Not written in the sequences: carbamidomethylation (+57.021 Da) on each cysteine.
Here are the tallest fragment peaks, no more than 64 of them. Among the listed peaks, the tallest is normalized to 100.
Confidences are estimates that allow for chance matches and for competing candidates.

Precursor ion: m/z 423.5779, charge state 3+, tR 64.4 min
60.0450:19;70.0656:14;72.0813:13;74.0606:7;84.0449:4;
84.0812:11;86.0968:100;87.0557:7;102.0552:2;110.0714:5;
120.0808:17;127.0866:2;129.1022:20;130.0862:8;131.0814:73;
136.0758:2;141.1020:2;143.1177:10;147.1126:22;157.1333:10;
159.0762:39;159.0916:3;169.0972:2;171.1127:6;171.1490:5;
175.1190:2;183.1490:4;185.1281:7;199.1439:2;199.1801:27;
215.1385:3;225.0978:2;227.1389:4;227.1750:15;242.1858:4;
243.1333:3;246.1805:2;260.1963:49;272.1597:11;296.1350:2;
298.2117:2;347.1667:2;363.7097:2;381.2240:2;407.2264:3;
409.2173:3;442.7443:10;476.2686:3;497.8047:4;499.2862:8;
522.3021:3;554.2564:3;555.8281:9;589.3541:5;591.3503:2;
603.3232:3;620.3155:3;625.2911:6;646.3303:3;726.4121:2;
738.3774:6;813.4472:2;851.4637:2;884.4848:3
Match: SALLASHLTDLK
Probability correct: 0.99
Elemental formula: C56H97N15O18
Calculated mass: 1267.7136 Da
Share of listed intensity explained: 78%
Bond coverage: 10 of 11
Protein match: Septin (CNAG_02196, J9VSM5)
Taxon: Cryptococcus neoformans
Neutral mass: 1267.712 Da
Assignments: y1 at 147.1126, y1++ at 74.0606, y2 at 260.1963, y4 at 476.2686, y5 at 589.3541, y6 at 726.4121, y6++ at 363.7097, y7 at 813.4472, y7++ at 407.2264, y8 at 884.4848, y8++ at 442.7443, y9++ at 499.2862, y10++ at 555.8281, y11++ at 591.3503, b2 at 159.0762, b3 at 272.1597, y1-H2O at 129.1022, y1-NH3 at 130.0862, y2-H2O at 242.1858, a1 at 60.0450, a2 at 131.0814, int. AL-CO at 157.1333, int. AL at 185.1281, int. LL-CO at 199.1801, int. LT at 215.1385, int. SH at 225.0978, int. LL at 227.1750, int. ASH at 296.1350, int. ALL at 298.2117, int. LASH at 409.2173, immonium K-NH3 at 84.0812, immonium L/I at 86.0968, immonium H at 110.0714

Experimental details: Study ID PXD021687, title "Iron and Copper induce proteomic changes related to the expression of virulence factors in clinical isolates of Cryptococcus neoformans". The specimen is from Cryptococcus neoformans VNI. Peptides were generated by digestion with trypsin. Tandem mass spectra were obtained on Q Exactive HF.